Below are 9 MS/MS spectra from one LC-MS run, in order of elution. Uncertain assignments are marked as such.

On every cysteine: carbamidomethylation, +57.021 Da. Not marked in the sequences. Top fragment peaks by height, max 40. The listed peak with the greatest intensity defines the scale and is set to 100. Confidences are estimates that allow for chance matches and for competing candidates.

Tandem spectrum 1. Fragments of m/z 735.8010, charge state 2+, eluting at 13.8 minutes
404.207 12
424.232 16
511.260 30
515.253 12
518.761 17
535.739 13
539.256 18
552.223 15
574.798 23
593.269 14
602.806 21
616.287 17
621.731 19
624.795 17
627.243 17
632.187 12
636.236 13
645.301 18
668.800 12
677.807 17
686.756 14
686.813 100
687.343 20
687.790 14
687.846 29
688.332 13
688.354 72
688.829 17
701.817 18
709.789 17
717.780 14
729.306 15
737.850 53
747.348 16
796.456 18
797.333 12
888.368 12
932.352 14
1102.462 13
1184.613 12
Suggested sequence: LSGGSHSYGGES[Phospho]PR
Chance of being right: 55%
Competing matches: something unlisted 45%
Matched peaks:
404.207 12 ?
424.232 16 ?
511.260 30 a6
515.253 12 ?
518.761 17 ?
535.739 13 ?
539.256 18 b6
552.223 15 ?
574.798 23 ?
593.269 14 ?
602.806 21 ?
616.287 17 ?
621.731 19 ?
624.795 17 ?
627.243 17 y12-NH3 2+
632.187 12 ?
636.236 13 ?
645.301 18 ?
668.800 12 ?
677.807 17 ?
686.756 14 ?
686.813 100 parent-H3PO4 2+
687.343 20 ?
687.790 14 ?
687.846 29 ?
688.332 13 ?
688.354 72 ?
688.829 17 ?
701.817 18 ?
709.789 17 ?
717.780 14 ?
729.306 15 ?
737.850 53 ?
747.348 16 y7-H3PO4
796.456 18 ?
797.333 12 ?
888.368 12 ?
932.352 14 y8
1102.462 13 ?
1184.613 12 ?

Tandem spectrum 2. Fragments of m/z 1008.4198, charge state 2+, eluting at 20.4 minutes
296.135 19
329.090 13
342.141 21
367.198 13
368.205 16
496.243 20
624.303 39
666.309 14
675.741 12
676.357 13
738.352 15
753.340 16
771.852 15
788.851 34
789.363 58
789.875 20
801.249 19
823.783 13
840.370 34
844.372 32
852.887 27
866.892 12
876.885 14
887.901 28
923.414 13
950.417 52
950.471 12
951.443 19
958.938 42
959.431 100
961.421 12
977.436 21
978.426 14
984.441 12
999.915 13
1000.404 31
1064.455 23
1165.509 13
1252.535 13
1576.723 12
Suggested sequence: GSS[Phospho]QPNLSTSHSEQEYGK
Chance of being right: 70%
Competing matches: GS[Phospho]SQPNLSTSHSEQEYGK 30%
The site of the modification is ambiguous.
Source protein: Epsin-2 (EPN2, O95208)
Matched peaks (top candidate):
296.135 19 ?
329.090 13 ?
342.141 21 b4-H3PO4
367.198 13 y3
368.205 16 ?
496.243 20 y4
624.303 39 y5
666.309 14 b7-H3PO4
675.741 12 ?
676.357 13 ?
738.352 15 ?
753.340 16 y6
771.852 15 ?
788.851 34 y14 2+
789.363 58 ?
789.875 20 ?
801.249 19 ?
823.783 13 ?
840.370 34 y7
844.372 32 y15-NH3 2+
852.887 27 y15 2+
866.892 12 ?
876.885 14 ?
887.901 28 ?
923.414 13 ?
950.417 52 ?
950.471 12 ?
951.443 19 ?
958.938 42 ?
959.431 100 parent-H3PO4 2+
961.421 12 ?
977.436 21 y8
978.426 14 ?
984.441 12 ?
999.915 13 parent-NH3 2+
1000.404 31 ?
1064.455 23 y9
1165.509 13 y10
1252.535 13 y11
1576.723 12 y14

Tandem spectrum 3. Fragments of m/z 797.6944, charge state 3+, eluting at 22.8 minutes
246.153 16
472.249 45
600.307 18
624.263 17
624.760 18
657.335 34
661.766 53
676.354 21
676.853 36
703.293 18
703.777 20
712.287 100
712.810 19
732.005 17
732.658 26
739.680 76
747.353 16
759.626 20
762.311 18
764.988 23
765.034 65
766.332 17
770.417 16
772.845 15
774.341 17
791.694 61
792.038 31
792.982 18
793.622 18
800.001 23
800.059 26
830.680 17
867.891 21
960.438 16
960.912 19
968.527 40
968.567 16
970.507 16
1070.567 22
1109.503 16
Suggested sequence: SSPVNNHHS[Phospho]PGQTPTLGQPEAR
Chance of being right: 40%
Competing matches: SS[Phospho]PVNNHHSPGQTPTLGQPEAR 35%; S[Phospho]SPVNNHHSPGQTPTLGQPEAR 15%
The site of the modification is ambiguous.
Matched peaks (top candidate):
246.153 16 y2
472.249 45 y4
600.307 18 y5
624.263 17 ?
624.760 18 ?
657.335 34 y6
661.766 53 b12 2+
676.354 21 y13 2+
676.853 36 ?
703.293 18 b13-H2O 2+
703.777 20 b13-NH3 2+
712.287 100 b13 2+
712.810 19 ?
732.005 17 ?
732.658 26 ?
739.680 76 y20 3+
747.353 16 ?
759.626 20 ?
762.311 18 ?
764.988 23 ?
765.034 65 parent-H3PO4 3+
766.332 17 ?
770.417 16 y7
772.845 15 ?
774.341 17 ?
791.694 61 parent-H2O 3+
792.038 31 parent-NH3 3+
792.982 18 ?
793.622 18 ?
800.001 23 ?
800.059 26 ?
830.680 17 ?
867.891 21 b16 2+
960.438 16 b18 2+
960.912 19 ?
968.527 40 y9
968.567 16 ?
970.507 16 ?
1070.567 22 ?
1109.503 16 ?

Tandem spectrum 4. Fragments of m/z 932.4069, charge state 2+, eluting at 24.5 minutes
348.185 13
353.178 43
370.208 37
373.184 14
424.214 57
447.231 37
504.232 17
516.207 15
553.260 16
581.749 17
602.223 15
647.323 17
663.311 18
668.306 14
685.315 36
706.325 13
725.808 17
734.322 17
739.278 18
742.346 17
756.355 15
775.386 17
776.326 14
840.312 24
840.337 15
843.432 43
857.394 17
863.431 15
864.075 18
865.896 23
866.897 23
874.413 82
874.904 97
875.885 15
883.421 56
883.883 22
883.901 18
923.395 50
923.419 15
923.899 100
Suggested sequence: QQIAEDPELTHSS[Phospho]SNK
Chance of being right: 40%
Competing matches: QQIAEDPELTHS[Phospho]SSNK 30%; QQIAEDPELTHSSS[Phospho]NK 20%
The site of the modification is ambiguous.
Source protein: Ras-related protein Rab-23 (RAB23, Q9ULC3)
Matched peaks (top candidate):
348.185 13 y3
353.178 43 b3-NH3
370.208 37 b3
373.184 14 ?
424.214 57 b4-NH3
447.231 37 ?
504.232 17 y5-H3PO4
516.207 15 ?
553.260 16 b5-NH3
581.749 17 y10-NH3 2+
602.223 15 y5
647.323 17 ?
663.311 18 y12-H3PO4 2+
668.306 14 ?
685.315 36 b6
706.325 13 ?
725.808 17 ?
734.322 17 ?
739.278 18 y6
742.346 17 y7-H3PO4
756.355 15 ?
775.386 17 ?
776.326 14 ?
840.312 24 y7
840.337 15 ?
843.432 43 ?
857.394 17 ?
863.431 15 ?
864.075 18 ?
865.896 23 ?
866.897 23 ?
874.413 82 ?
874.904 97 ?
875.885 15 ?
883.421 56 parent-H3PO4 2+
883.883 22 ?
883.901 18 ?
923.395 50 parent-H2O 2+
923.419 15 ?
923.899 100 parent-NH3 2+

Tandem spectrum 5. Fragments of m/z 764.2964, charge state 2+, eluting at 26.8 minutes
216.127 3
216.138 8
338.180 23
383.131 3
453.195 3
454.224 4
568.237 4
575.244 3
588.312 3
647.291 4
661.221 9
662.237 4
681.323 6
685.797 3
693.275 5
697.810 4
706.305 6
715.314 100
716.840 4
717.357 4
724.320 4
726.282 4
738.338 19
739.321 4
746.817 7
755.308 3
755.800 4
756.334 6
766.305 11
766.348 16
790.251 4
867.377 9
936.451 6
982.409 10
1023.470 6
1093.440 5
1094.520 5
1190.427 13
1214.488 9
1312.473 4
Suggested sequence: SKS[Phospho]YDEGLDDYR
Chance of being right: 85%
Competing matches: SKSY[Phospho]DEGLDDYR 15%
The site of the modification is ambiguous.
Share of listed intensity explained: 65%
Source protein: Rho GTPase-activating protein 21 (ARHGAP21, Q5T5U3)
Matched peaks (top candidate):
216.127 3 ?
216.138 8 b2
338.180 23 y2
383.131 3 b3
453.195 3 ?
454.224 4 ?
568.237 4 y4
575.244 3 ?
588.312 3 ?
647.291 4 ?
661.221 9 b5
662.237 4 ?
681.323 6 y5
685.797 3 ?
693.275 5 ?
697.810 4 ?
706.305 6 ?
715.314 100 parent-H3PO4 2+
716.840 4 ?
717.357 4 ?
724.320 4 ?
726.282 4 ?
738.338 19 y6
739.321 4 ?
746.817 7 ?
755.308 3 parent-H2O 2+
755.800 4 parent-NH3 2+
756.334 6 ?
766.305 11 ?
766.348 16 ?
790.251 4 b6
867.377 9 y7
936.451 6 ?
982.409 10 y8
1023.470 6 ?
1093.440 5 ?
1094.520 5 ?
1190.427 13 b10
1214.488 9 y10-H3PO4
1312.473 4 y10

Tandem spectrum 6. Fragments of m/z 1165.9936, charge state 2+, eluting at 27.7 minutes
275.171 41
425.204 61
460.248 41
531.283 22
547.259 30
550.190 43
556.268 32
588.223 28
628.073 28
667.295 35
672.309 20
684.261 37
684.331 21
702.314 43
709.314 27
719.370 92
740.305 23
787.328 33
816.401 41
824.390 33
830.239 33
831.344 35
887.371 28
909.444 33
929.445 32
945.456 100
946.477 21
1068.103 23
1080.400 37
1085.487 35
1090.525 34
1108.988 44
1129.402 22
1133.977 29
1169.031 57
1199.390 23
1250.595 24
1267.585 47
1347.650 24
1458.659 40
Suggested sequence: LEGQCSTESNS[Phospho]LPETSAANQK
Chance of being right: 35%
Competing matches: LEGQCSTES[Phospho]NSLPETSAANQK 35%; LEGQCS[Phospho]TESNSLPETSAANQK 10%; LEGQCST[Phospho]ESNSLPETSAANQK 5%
The site of the modification is ambiguous.
Source protein: Serine-rich coiled-coil domain-containing protein 1 (CCSER1, Q9C0I3)
Matched peaks (top candidate):
275.171 41 y2
425.204 61 ?
460.248 41 y4
531.283 22 y5
547.259 30 ?
550.190 43 ?
556.268 32 ?
588.223 28 ?
628.073 28 ?
667.295 35 ?
672.309 20 ?
684.261 37 ?
684.331 21 ?
702.314 43 ?
709.314 27 ?
719.370 92 y7
740.305 23 ?
787.328 33 ?
816.401 41 ?
824.390 33 ?
830.239 33 ?
831.344 35 ?
887.371 28 b8-H2O
909.444 33 ?
929.445 32 ?
945.456 100 y9
946.477 21 ?
1068.103 23 ?
1080.400 37 ?
1085.487 35 ?
1090.525 34 ?
1108.988 44 ?
1129.402 22 ?
1133.977 29 ?
1169.031 57 ?
1199.390 23 ?
1250.595 24 ?
1267.585 47 ?
1347.650 24 ?
1458.659 40 ?

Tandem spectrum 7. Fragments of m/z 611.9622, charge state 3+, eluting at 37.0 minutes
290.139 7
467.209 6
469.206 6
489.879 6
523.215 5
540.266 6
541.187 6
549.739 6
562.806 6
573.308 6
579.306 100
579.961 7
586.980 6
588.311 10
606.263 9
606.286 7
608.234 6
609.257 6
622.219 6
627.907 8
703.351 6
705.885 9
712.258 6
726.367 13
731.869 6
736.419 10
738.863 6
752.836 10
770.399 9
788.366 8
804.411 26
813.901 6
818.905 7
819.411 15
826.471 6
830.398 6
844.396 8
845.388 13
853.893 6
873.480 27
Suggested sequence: KS[Phospho]ENTAIHHYLEALK
Chance of being right: 80%
Competing matches: KSENT[Phospho]AIHHYLEALK 20%
The site of the modification is ambiguous.
Source protein: Interferon-induced protein with tetratricopeptide repeats 5 (IFIT5, Q13325)
Matched peaks (top candidate):
290.139 7 ?
467.209 6 ?
469.206 6 ?
489.879 6 ?
523.215 5 ?
540.266 6 ?
541.187 6 ?
549.739 6 b9 2+
562.806 6 ?
573.308 6 ?
579.306 100 parent-H3PO4 3+
579.961 7 ?
586.980 6 ?
588.311 10 ?
606.263 9 ?
606.286 7 parent-NH3 3+
608.234 6 ?
609.257 6 ?
622.219 6 b5-H2O
627.907 8 ?
703.351 6 b12-H3PO4 2+
705.885 9 ?
712.258 6 ?
726.367 13 b7-H3PO4
731.869 6 ?
736.419 10 y6
738.863 6 b13-H3PO4 2+
752.836 10 ?
770.399 9 ?
788.366 8 ?
804.411 26 y14-H3PO4 2+
813.901 6 ?
818.905 7 ?
819.411 15 ?
826.471 6 ?
830.398 6 ?
844.396 8 b14 2+
845.388 13 ?
853.893 6 ?
873.480 27 y7

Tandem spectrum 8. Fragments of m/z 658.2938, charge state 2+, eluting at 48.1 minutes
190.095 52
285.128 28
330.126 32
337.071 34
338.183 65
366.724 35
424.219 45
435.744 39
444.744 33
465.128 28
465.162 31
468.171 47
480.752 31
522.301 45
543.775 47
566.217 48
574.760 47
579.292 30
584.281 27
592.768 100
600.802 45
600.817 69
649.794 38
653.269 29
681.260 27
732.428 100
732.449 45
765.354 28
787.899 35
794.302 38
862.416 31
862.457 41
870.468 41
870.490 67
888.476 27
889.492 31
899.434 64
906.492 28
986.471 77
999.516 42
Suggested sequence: [Acetyl]-ASESS[Phospho]PLLAYR
Chance of being right: 95%
Competing matches: [Acetyl]-ASES[Phospho]SPLLAYR 5%
The site of the modification is ambiguous.
Share of listed intensity explained: 33%
Source protein: Solute carrier family 12 member 9 (SLC12A9, Q9BXP2)
Matched peaks (top candidate):
190.095 52 ?
285.128 28 ?
330.126 32 b3
337.071 34 ?
338.183 65 y2
366.724 35 y6 2+
424.219 45 ?
435.744 39 ?
444.744 33 y8-H3PO4 2+
465.128 28 ?
465.162 31 ?
468.171 47 ?
480.752 31 ?
522.301 45 y4
543.775 47 ?
566.217 48 ?
574.760 47 ?
579.292 30 ?
584.281 27 ?
592.768 100 y10-H2O 2+
600.802 45 ?
600.817 69 ?
649.794 38 parent-NH3 2+
653.269 29 ?
681.260 27 ?
732.428 100 ?
732.449 45 y6
765.354 28 ?
787.899 35 ?
794.302 38 b7
862.416 31 ?
862.457 41 ?
870.468 41 ?
870.490 67 ?
888.476 27 ?
889.492 31 ?
899.434 64 y7
906.492 28 ?
986.471 77 y8
999.516 42 ?

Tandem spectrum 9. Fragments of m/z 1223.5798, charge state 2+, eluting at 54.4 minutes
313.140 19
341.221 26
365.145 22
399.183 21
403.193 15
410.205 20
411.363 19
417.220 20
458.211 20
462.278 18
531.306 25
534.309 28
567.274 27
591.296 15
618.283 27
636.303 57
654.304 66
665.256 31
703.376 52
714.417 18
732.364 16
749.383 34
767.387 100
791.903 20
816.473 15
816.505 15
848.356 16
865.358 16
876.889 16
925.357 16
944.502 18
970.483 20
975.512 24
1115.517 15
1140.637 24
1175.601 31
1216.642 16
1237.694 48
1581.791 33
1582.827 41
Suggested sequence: LSES[Phospho]PASLPSCPPVETALINQR
Chance of being right: 70%
Competing matches: LS[Phospho]ESPASLPSCPPVETALINQR 15%
The site of the modification is ambiguous.
Source protein: Autophagy-related protein 2 homolog A (ATG2A, Q2TAZ0)
Matched peaks (top candidate):
313.140 19 ?
341.221 26 ?
365.145 22 ?
399.183 21 b4-H3PO4
403.193 15 ?
410.205 20 ?
411.363 19 ?
417.220 20 y3
458.211 20 ?
462.278 18 ?
531.306 25 ?
534.309 28 ?
567.274 27 b6-H3PO4
591.296 15 ?
618.283 27 ?
636.303 57 ?
654.304 66 b7-H3PO4
665.256 31 b6
703.376 52 ?
714.417 18 y6
732.364 16 ?
749.383 34 ?
767.387 100 b8-H3PO4
791.903 20 ?
816.473 15 ?
816.505 15 ?
848.356 16 ?
865.358 16 b8
876.889 16 ?
925.357 16 ?
944.502 18 y8
970.483 20 ?
975.512 24 y18 2+
1115.517 15 ?
1140.637 24 y10
1175.601 31 ?
1216.642 16 ?
1237.694 48 y11
1581.791 33 y14
1582.827 41 ?

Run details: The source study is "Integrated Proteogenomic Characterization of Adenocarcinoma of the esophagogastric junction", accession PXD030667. Source species: Homo sapiens. Proteolysis: trypsin. Tandem mass spectra were obtained on autoflex.